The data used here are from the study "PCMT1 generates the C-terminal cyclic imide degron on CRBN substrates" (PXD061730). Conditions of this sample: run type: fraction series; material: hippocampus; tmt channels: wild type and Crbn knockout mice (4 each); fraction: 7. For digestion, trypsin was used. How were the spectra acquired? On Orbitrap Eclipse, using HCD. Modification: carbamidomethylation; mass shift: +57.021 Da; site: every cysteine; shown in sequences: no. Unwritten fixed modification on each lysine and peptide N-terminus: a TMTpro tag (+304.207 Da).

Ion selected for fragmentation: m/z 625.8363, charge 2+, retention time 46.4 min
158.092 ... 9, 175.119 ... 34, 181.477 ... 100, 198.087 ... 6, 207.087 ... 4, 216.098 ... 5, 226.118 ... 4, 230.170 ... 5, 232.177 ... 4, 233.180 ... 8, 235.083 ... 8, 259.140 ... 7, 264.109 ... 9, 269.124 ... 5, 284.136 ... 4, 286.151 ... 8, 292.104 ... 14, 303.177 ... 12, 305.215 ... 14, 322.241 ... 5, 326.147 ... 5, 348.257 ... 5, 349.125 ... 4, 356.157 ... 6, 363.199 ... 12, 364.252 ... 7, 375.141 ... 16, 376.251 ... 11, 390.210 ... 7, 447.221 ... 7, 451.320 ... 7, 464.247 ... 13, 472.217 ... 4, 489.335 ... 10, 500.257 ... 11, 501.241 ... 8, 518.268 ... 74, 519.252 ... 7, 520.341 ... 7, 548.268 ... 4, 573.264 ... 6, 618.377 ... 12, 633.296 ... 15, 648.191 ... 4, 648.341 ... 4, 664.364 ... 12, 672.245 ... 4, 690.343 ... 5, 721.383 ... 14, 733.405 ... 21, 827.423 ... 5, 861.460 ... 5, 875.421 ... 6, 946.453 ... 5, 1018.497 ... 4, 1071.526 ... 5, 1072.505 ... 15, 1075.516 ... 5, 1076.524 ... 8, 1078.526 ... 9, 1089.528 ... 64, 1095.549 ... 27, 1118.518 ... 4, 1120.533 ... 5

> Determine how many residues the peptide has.
8 residues long.

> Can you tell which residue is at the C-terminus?
Arginine [R].

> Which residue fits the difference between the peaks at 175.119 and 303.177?
The difference is 128.058, which corresponds to glutamine (Q), residue mass 128.059.

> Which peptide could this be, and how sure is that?
ALQ(deam)DQSQR (0.99)

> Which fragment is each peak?
y(1)-NH3 158.092, y(1) 175.119, y(2)-NH3 286.151, y(2) 303.177, cleaved tag 305.215, a(1) 348.257, b(1) 376.251, y(3) 390.210, b(2) 489.335, y(4)-H2O 500.257, y(4)-NH3 501.241, y(4) 518.268, b(3) 618.377, y(5) 633.296, b(4) 733.405, b(5) 861.460, y(7) 875.421

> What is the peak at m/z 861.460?
Peak m/z 861.460 -> b(5): the first 5 residues (ALQDQ), charge 1+.